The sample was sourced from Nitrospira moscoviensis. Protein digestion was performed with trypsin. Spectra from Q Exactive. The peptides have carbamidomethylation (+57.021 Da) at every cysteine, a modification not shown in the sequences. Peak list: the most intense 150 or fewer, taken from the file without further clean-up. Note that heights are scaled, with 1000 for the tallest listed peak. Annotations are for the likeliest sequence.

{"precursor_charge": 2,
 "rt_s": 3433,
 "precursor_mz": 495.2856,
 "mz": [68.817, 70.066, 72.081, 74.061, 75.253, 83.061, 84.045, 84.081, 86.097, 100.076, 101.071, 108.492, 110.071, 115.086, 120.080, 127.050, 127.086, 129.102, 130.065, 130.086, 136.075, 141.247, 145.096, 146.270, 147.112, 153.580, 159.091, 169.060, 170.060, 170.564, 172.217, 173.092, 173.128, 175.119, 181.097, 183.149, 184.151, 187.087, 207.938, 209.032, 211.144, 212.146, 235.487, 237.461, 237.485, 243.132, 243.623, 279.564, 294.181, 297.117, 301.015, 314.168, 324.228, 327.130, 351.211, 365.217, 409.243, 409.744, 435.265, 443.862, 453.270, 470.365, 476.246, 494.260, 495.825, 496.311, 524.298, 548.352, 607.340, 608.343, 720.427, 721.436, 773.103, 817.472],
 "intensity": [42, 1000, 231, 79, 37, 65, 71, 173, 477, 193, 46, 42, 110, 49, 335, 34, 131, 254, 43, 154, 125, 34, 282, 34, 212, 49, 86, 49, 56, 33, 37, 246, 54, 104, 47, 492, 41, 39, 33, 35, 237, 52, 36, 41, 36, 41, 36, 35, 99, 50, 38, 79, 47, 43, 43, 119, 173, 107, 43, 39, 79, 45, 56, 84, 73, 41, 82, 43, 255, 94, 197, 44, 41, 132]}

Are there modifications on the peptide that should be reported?
None to report.

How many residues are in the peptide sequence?
A total of 9 residues.

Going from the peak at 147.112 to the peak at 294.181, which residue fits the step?
The observed gap, 147.069, agrees with the residue mass of phenylalanine (F), 147.068.

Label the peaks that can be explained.
mz,ion
147.11,y1
294.18,y2
365.22,y3
607.34,y5
720.43,y6
817.47,y7
409.24,y7^2
173.09,b2
129.10,y1-H2O
130.09,y1-NH3
476.25,y4-H2O
145.10,a2
183.15,int. PL-CO
211.14,int. PL
243.13,int. LE
314.17,int. LEA
324.23,int. PLL
453.27,int. PLLE
70.07,imm(P)
74.06,imm(T)
84.05,imm(E-H2O)
84.08,imm(K-NH3)
86.10,imm(L/I)
120.08,imm(F)
184.15,int. PL-CO M+1
212.15,int. PL M+1
409.74,y7^2 M+1
608.34,y5 M+1
721.44,y6 M+1

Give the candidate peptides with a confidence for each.
ATPLLEAFK, 0.99